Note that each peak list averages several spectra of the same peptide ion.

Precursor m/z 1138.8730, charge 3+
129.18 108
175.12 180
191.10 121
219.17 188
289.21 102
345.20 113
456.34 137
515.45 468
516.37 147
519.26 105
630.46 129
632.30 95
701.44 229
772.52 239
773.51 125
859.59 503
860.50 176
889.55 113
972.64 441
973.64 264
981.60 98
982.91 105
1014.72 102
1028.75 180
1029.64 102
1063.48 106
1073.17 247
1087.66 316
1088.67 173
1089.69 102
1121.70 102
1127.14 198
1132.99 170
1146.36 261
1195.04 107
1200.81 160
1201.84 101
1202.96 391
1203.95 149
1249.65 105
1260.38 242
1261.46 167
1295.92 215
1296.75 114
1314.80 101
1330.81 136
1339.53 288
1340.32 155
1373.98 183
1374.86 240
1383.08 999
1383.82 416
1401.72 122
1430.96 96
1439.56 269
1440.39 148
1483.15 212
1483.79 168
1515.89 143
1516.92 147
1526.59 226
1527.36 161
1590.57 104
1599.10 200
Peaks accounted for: y1 at 175.12; a2 at 191.10; b2 at 219.17; y2 at 289.21; b4-H2O at 345.20; y4 at 515.45; y4 isotope at 516.37; b6-H2O at 519.26; y5 at 630.46; b7-H2O at 632.30; y6 at 701.44; y7 at 772.52; y7 isotope at 773.51; y8 at 859.59; y8 isotope at 860.50; y9 at 972.64; y9 isotope at 973.64; y20++ at 1073.17; y10 at 1087.66; y10 isotope at 1088.67; p-H2O+++ at 1132.99; y11 at 1200.81; y11 isotope at 1201.84; y22++ at 1202.96; y12 at 1314.80; y25-H2O++ at 1330.81; y26++ at 1383.08; y13 at 1401.72; y27-H2O++ at 1430.96; y28++ at 1483.15; b15 at 1483.79; y14 at 1516.92; y31++ at 1599.10
Match: FAGSSSISSADLFGRNDADN[Deamidated]SNLDLSAADLINR
Confidence: possible, 55%
Not ruled out: FAGSSSISSADLFGRN[Deamidated]DADNSNLDLSAADLINR, possible, 40%

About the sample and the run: Source species: Zea mays. Frag. method: HCD. Low-resolution MS/MS; allow 0.5 m/z on fragment masses.